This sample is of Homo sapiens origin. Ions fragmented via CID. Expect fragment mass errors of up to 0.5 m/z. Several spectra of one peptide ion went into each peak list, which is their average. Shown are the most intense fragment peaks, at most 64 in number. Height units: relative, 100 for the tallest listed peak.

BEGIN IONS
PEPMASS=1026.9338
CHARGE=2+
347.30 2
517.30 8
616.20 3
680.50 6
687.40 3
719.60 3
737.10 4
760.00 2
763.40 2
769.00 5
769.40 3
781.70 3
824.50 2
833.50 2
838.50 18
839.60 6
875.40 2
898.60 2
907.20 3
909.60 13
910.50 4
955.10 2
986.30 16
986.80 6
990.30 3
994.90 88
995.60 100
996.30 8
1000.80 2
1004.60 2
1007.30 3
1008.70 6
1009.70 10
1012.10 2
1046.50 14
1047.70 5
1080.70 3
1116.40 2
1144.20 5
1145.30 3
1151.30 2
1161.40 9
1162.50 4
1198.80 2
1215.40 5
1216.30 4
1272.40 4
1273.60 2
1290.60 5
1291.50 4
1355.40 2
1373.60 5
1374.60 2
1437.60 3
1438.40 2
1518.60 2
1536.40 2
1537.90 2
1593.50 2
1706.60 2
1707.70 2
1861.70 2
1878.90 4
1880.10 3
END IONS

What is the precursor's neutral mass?
2051.853 Da, which is the difference m/z − 1.00728 multiplied by 2.

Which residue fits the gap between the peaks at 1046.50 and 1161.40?
That is a gap of 114.90, so it matches aspartate (D) (residue mass 115.03).

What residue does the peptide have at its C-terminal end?
Arginine, i.e. R.

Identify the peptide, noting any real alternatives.
1. Q(pyro)EFEVM(ox)EDHAGTYGLGDR: 99%

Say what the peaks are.
y8 at 838.50 | y10 at 1046.50 | y9 at 909.60 | y11 at 1161.40 | y5 or b4 at 517.30 | y6 at 680.50 | y8 isotope at 839.60 | b10 at 1215.40 | y10 isotope at 1047.70 | y12 at 1290.60 | b12 at 1373.60 | y9 isotope at 910.50 | y11 isotope at 1162.50 | b10 isotope at 1216.30 | b17 at 1878.90 | y12 isotope at 1291.50 | b11 at 1272.40 | y16^2+ at 907.20 | b5 at 616.20 | y13 at 1437.60 | b8 at 1007.30 | b8-NH3 at 990.30 | y13^2+ at 719.60 | b17 isotope at 1880.10 | y15^2+ at 833.50 | y13 isotope at 1438.40 | b17-NH3 at 1861.70 | b12 isotope at 1374.60 | b7-NH3 at 875.40 | y3 at 347.30

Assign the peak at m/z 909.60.
The peak at m/z 909.60 is assigned to y9, which represents the last 9 residues (AGTYGLGDR), charge 1+.

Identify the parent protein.
Microtubule-associated protein tau (MAPT, P10636), residues 6 to 23.